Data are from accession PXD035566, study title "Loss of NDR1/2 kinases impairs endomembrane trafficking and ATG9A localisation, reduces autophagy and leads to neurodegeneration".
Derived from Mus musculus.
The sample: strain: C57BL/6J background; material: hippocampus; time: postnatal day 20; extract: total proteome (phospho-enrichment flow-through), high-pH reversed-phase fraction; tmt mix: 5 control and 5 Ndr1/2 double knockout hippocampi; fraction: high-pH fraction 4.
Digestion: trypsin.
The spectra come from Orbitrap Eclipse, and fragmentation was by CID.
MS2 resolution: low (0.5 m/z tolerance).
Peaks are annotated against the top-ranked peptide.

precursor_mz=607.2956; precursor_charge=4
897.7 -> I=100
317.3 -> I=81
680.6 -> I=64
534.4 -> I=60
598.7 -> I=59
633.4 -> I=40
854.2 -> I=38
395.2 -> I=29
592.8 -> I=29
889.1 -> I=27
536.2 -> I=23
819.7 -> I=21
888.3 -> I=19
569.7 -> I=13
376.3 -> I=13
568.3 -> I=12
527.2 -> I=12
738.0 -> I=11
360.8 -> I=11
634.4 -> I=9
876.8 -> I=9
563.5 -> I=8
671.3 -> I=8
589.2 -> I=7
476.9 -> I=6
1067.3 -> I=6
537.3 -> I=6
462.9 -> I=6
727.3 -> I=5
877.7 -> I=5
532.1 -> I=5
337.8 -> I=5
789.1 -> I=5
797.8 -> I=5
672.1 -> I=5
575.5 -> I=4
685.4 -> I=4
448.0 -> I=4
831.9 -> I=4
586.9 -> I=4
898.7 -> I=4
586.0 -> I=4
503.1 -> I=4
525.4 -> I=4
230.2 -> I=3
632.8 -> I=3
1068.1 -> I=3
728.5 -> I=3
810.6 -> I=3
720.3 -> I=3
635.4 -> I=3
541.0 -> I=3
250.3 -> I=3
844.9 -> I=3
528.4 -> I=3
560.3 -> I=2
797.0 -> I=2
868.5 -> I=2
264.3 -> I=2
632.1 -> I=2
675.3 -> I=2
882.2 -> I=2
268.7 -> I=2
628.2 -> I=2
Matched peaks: y1 +K(+229.16) 376.3, y2 +C(+57.02) 536.2, y3 +P 633.4, y3++ 317.3, y4 +S 720.3, y4++ 360.8, y9++ 632.1, y10++ +P 680.6, y11++ +D 738.0, y12++ +Y 819.7, y13++ +D 876.8, b2 +(+229.16)-C(+57.02)H 527.2, b4++ +FD 395.2, b6++ +YD 534.4, b12++ 854.2, b12+++ 569.7, b13++ +S 897.7, b13+++ 598.7, b13-H2O++ 888.3, b2 isotope 528.4, y2 isotope 537.3, y3 isotope 634.4
Assignment: (+229.16)-C(+57.02)HFDYDPARDSLSPC(+57.02)K(+229.16) (confidence 99%)
Modified residues: a TMT 6/10/11-plex tag on the N-terminus, carbamidomethylation on C1, carbamidomethylation on C15 and a TMT 6/10/11-plex tag on K16
Calculated monoisotopic mass: 2425.1560 Da
Mass error: -1.1 ppm
Cleavages seen: 10 of 15
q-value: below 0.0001
Source protein: MAGUK p55 subfamily member 2 (Mpp2, Q9WV34)
Location: 232-247
Species: Mus musculus
Precursor neutral mass: 2425.153 Da
Stretches of unproven order: C1-H2, A8-L12